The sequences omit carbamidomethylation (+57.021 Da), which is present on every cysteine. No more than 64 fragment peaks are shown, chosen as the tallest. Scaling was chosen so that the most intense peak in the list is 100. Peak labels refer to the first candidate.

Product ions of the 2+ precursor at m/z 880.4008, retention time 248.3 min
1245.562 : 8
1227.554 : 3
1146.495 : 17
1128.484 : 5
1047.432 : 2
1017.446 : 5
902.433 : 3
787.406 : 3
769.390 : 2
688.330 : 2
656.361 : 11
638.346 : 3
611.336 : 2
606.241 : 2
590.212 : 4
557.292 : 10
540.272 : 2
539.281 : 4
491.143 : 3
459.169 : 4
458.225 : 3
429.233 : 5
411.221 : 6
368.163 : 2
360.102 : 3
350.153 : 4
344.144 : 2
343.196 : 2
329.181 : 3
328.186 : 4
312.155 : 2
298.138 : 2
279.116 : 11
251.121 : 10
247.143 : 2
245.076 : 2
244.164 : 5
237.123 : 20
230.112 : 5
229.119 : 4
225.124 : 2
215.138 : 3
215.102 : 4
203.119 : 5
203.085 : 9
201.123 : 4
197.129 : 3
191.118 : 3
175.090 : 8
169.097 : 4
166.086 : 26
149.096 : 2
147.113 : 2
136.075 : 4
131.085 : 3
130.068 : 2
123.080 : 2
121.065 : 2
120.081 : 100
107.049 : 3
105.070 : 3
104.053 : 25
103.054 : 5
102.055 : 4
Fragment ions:
166.086  y(1)+ +F
237.123  y(2)+ +A
368.163  y(3)+ +M
215.102  b(2)+ +VD
328.186  b(3)+ +L
429.233  b(4)+ +T
557.292  b(5)+ +Q
656.361  b(6)+ +V
787.406  b(7)+ +M
902.433  b(8)+ +D
1017.446  b(9)+ +D
1146.495  b(10)+ +E
1245.562  b(11)+ +V
350.153  y(3)-H2O+
411.221  b(4)-H2O+
539.281  b(5)-H2O+
638.346  b(6)-H2O+
769.390  b(7)-H2O+
1128.484  b(10)-H2O+
1227.554  b(11)-H2O+
175.090  internal-MA-CO
197.129  internal-LT-H2O
201.123  internal-DL-CO
203.085  internal-MA
215.138  internal-LT
229.119  internal-DL
230.112  internal-TQ
245.076  internal-DE
247.143  internal-VF
251.121  internal-FM-CO
279.116  internal-FM
329.181  internal-TQV
343.196  internal-LTQ
344.144  internal-DEV
360.102  internal-DDE
458.225  internal-DLTQ
459.169  internal-DDEV
491.143  internal-MDDE
102.055  E immonium
104.053  M immonium
120.081  F immonium
Best hit: VDLTQVMDDEVFMAF (confidence 99%)
Modified residues: none; Calculated mass: 1758.7845 Da; Intensity explained: 84%; Protein's organism: Homo sapiens; Peptide ends: one end was not made by the enzyme; Stretches of unproven order: V1-D2

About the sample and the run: This one is from Homo sapiens. The sample: material: tumor tissue; clinical group: adamantinomatous craniopharyngioma. Digested with trypsin. Fragmentation was carried out by HCD, with Q Exactive Plus as the instrument.